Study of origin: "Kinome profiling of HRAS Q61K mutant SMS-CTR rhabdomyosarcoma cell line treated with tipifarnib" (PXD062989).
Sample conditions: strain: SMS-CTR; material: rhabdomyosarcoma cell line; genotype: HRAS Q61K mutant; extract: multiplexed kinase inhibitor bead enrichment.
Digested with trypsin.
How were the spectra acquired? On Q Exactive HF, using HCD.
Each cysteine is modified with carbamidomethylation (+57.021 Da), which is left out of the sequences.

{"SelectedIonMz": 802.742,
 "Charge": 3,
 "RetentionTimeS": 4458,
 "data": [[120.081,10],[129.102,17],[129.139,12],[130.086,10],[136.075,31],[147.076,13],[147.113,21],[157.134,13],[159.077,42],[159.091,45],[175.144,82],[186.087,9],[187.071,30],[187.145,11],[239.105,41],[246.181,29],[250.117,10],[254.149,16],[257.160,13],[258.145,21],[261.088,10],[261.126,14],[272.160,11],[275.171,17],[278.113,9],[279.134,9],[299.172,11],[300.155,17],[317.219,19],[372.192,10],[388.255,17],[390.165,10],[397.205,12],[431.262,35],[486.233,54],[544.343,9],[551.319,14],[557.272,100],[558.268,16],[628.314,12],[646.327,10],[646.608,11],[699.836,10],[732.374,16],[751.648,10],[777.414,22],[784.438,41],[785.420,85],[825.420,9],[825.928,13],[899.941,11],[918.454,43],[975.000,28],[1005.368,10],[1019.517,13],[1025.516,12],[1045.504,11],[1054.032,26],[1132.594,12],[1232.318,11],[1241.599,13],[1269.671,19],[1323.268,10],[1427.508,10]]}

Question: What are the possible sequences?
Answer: DAIGTLADSVGHHLNQPEYIQK
Confidence: 0.99

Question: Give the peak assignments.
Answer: 129.10 -> y1-H2O | 130.09 -> y1-NH3 | 136.08 -> Imm-Y | 147.11 -> y1 | 159.08 -> a2 | 187.07 -> b2 | 257.16 -> y2-H2O | 258.15 -> y2-NH3 | 272.16 -> a3 | 275.17 -> y2 | 300.16 -> b3 | 388.26 -> y3 | 390.17 -> internal-PEY | 551.32 -> y4 | 732.37 -> y12++ | 777.41 -> y6 | 825.42 -> y14++ | 825.93 -> y14++ iso1 | 918.45 -> y16++ | 975.00 -> y17++ | 1019.52 -> y8 | 1025.52 -> y18++ | 1054.03 -> y19++ | 1132.59 -> y9 | 1269.67 -> y10